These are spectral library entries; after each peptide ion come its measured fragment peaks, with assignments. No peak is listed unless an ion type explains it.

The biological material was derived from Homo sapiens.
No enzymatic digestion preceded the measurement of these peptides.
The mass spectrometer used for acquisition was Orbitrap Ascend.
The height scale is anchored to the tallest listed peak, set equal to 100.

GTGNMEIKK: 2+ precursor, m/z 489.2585
129.10	21	y1-H2O+
130.09	12	y1-NH3+
141.07	5	b2-H2O+
147.11	11	y1+
159.08	6	b2+
172.07	2	int GN
198.09	4	b3-H2O+
242.19	3	int IK
257.20	3	y2-H2O+
258.18	1	y2-NH3+
261.09	2	int ME
275.21	12	y2+
312.13	1	b4-H2O+
330.14	2	b4+
375.13	2	int NME
381.71	2	y6++
388.29	8	y3+
432.16	4	int GNME
444.15	1	b5-NH3+
461.18	2	b5+
499.32	4	y4-H2O+
517.34	10	y4+
572.22	3	b6-H2O+
573.20	2	b6-NH3+
590.22	1	b6+
648.38	14	y5+
685.30	3	b7-H2O+
686.29	3	b7-NH3+
703.31	1	b7+
744.40	2	y6-H2O+
745.39	2	y6-NH3+
762.42	12	y6+
801.43	2	y7-H2O+
802.41	18	y7-NH3+
819.44	100	y7+
920.49	23	y8+
977.51	94	precursor+
Confidence in the match: 0.99

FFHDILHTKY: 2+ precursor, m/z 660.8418
110.07	17	imm H
120.08	26	imm F
136.08	27	imm Y
182.08	8	y1+
267.15	16	a2+
310.18	10	y2+
411.22	6	y3+
414.20	4	b3-H2O+
432.20	10	b3+
479.26	8	int HDIL
504.77	18	y8-H2O++
506.26	5	b8++
547.23	11	b4+
548.29	8	y4+
561.30	18	b9-H2O++
587.31	4	y9++
773.40	12	b6+
774.45	5	y6+
871.46	5	y7-H2O+
889.48	15	y7+
1011.51	9	b8+
1026.54	83	y8+
1139.60	32	b9+
1320.67	100	precursor+
Confidence in the match: 0.99

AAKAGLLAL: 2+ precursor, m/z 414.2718
115.09	4	a2+
132.10	50	y1+
143.08	1	b2+
185.13	7	y2-H2O+
200.14	3	int AK
203.14	45	y2+
242.15	5	int AGL
253.17	3	b3-H2O+
271.18	4	b3+
313.21	2	b7++
324.20	3	b4-H2O+
342.21	9	b4+
355.23	15	int AGLL
370.25	9	int KAGL
399.24	3	b5+
494.31	2	b6-H2O+
512.32	59	b6+
597.41	26	a7+
607.39	9	b7-H2O+
625.40	100	b7+
668.45	4	a8+
678.43	5	b8-H2O+
685.46	19	y7+
696.44	36	b8+
756.50	6	y8+
Confidence in the match: 0.99

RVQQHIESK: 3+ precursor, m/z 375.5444
110.07	47	imm H
120.08	5	b2-NH3++
129.10	65	y1-H2O+
130.09	17	y1-NH3+
147.11	11	y1+
223.16	3	int HI-CO
228.18	4	a2+
234.14	24	y2+
251.15	3	int HI
256.18	7	b2+
316.67	8	b5-NH3++
345.18	18	y3-H2O+
369.54	3	precursor-H2O+++
381.72	3	b6++
384.23	13	b3+
476.27	10	y4+
481.25	1	b8-NH3++
484.30	12	a4+
489.76	4	b8++
512.29	39	b4+
621.36	70	a5+
632.33	12	b5-NH3+
649.35	100	b5+
874.45	11	b7-NH3+
891.48	38	b7+
960.50	12	b8-H2O+
1124.62	47	precursor+
Confidence in the match: 0.99